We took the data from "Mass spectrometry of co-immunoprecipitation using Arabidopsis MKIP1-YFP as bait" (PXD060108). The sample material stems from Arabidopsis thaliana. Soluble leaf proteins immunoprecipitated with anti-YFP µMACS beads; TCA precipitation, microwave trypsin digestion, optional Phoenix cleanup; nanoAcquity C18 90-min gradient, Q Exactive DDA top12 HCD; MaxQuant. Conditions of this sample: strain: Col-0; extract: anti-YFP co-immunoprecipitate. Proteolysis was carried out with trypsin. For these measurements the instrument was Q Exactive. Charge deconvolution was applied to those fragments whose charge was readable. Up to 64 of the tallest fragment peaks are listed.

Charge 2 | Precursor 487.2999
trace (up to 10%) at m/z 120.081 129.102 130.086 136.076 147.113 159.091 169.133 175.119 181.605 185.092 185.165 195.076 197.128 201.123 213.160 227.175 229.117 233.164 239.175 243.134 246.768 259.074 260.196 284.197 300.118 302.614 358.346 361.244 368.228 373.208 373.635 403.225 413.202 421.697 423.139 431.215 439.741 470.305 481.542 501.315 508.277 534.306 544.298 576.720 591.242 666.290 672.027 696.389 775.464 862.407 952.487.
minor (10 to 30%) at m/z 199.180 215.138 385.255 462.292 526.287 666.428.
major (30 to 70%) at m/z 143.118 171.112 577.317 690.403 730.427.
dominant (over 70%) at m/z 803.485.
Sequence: AVLLDTTIK
ID confidence: 99%
Modified residues: none | Elemental formula: C44H80N10O14 | Theoretical neutral mass: 972.5855 Da | Explained intensity: 66% | Backbone bonds with an ion: 7 of 8 | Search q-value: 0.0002 | Residues the ladder does not order: A1-V2
Peaks accounted for: y_1-H2O at 129.102; y_1-NH3 at 130.086; a_2 at 143.118; y_1 at 147.113; b_2 at 171.112; internal VL-CO at 185.165; internal TI-H2O at 197.128; internal LL-CO at 199.180; internal LD-CO at 201.123; internal VL at 213.160; internal TI at 215.138; internal LL at 227.175; internal LD at 229.117; y_2 at 260.196; b_3 at 284.197; y_3 at 361.244; internal LDTT at 431.215; y_4 at 462.292; y_5 at 577.317; y_6 at 690.403; b_7-H2O at 696.389; y_7 at 803.485